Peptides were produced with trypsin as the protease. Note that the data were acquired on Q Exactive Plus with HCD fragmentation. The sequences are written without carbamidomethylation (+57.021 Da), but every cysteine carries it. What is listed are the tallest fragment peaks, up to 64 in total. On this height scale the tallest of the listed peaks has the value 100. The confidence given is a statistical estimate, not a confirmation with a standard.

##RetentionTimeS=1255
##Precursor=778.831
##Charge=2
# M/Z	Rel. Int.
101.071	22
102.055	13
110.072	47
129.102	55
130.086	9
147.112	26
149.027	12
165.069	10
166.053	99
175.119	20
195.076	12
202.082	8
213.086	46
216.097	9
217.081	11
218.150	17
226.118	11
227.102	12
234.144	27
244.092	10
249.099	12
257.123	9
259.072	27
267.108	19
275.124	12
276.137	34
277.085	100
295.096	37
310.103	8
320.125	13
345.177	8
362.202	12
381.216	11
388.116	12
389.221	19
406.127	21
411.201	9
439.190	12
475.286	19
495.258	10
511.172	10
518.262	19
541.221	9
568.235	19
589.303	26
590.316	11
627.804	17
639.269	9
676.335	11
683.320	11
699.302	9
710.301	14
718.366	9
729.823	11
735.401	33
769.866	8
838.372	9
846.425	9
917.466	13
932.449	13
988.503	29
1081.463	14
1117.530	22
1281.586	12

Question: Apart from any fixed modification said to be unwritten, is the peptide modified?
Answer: Reportable modification: yes; oxidation on M1 and oxidation on M13.

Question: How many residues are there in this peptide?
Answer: 13 residues.

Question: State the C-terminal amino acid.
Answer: Methionine, i.e. M.

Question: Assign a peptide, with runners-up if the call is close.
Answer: M[Oxidation]KLEASQQNSEEM[Oxidation]
Probability correct: 99%

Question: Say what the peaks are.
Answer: imm(Q) (101.071); imm(E) (102.055); y(1)+ (166.053); b(2)+ (276.137); y(2)-H2O+ (277.085); y(2)+ (295.096); b(3)+ (389.221); y(3)-H2O+ (406.127); y(4)+ (511.172); b(4)+ (518.262); b(5)+ (589.303); b(6)+ (676.335); b(8)+ (932.449)
Likely interfering peptide: TAEHEAAQQDLQSK (2+), giving y(1)+ (147.112); y(2)+ (234.144); y(3)+ (362.202); b(4)+ (439.190); y(4)+ (475.286); b(5)+ (568.235); y(5)+ (590.316); b(6)+ (639.269); b(8)+ (838.372); y(7)+ (846.425); y(8)+ (917.466); y(9)+ (988.503)